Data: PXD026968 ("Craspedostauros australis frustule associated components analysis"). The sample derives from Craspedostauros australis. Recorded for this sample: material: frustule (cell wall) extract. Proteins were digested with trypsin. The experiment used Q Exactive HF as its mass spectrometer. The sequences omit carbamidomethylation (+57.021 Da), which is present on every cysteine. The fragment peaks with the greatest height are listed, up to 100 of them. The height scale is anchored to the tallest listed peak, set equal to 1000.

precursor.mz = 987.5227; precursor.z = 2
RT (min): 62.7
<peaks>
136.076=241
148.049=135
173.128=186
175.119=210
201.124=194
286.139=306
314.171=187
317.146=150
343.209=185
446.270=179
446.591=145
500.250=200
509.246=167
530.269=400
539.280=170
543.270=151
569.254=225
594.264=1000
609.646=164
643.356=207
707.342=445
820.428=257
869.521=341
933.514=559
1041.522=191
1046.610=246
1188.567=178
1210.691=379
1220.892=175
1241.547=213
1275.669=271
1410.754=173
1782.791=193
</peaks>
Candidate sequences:
#1 IDGVDSLNNILLIGM[Oxidation]TNR	fairly high, 90%
Modified residues: oxidation on M15; Monoisotopic mass: 1973.0252 Da; Backbone bonds with an ion: 7 of 17; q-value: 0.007; Precursor neutral mass: 1973.031 Da; Order not shown by the fragments: I1-G3, V4-N9, G14-N17
Fragment assignments: {"y1": 175.119, "a2": 201.124, "b3": 286.139, "y5-CH4SO": 530.269, "b6-H2O": 569.254, "y5": 594.264, "y6": 707.342, "y7": 820.428, "y8-CH4SO": 869.521, "y8": 933.514, "b10": 1041.522, "y9": 1046.610, "y11-CH4SO": 1210.691}